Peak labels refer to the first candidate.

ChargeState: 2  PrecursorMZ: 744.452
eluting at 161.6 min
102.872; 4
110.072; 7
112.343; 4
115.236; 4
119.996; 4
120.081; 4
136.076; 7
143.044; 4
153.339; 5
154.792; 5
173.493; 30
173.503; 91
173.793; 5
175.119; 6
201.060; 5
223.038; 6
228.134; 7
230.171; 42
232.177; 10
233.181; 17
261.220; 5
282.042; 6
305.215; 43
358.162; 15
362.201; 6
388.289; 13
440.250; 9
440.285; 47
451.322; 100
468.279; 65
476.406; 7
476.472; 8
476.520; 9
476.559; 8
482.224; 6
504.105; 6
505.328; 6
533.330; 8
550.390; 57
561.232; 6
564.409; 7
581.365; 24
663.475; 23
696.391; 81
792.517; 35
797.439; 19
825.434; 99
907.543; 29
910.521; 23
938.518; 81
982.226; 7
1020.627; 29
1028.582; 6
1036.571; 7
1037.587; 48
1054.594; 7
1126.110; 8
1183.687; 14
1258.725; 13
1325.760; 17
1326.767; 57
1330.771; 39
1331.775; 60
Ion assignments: 451.322 (y1 +K(+304.21)), 550.390 (y2 +V), 663.475 (y3 +I), 792.517 (y4 +E), 907.543 (y5 +D), 1020.627 (y6 +L), 468.279 (b1 +(+304.21)-Y), 581.365 (b2 +L), 696.391 (b3 +D), 825.434 (b4 +E), 938.518 (b5 +I), 1037.587 (b6 +V), 440.285 (a1), 797.439 (a4), 910.521 (a5), 358.162 (internal LDE), 136.076 (immonium Y), 305.215 (cleaved tag)
ID: (+304.21)-YLDEIVK(+304.21) (confidence 0.99)
Modified residues: a TMTpro tag on the N-terminus and a TMTpro tag on K7
Molecular formula: C57[13C]14H116N10[15N]4O19
Calculated monoisotopic mass: 1486.8892 Da
Intensity explained: 58%
Backbone bonds with an ion: 6 of 6
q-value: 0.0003
Order taken from the database: none

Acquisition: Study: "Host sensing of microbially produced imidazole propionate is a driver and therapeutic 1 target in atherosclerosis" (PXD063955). The specimen is from Mus musculus. Peptides were produced with trypsin as the protease. Spectra from Orbitrap Fusion, fragmentation method HCD.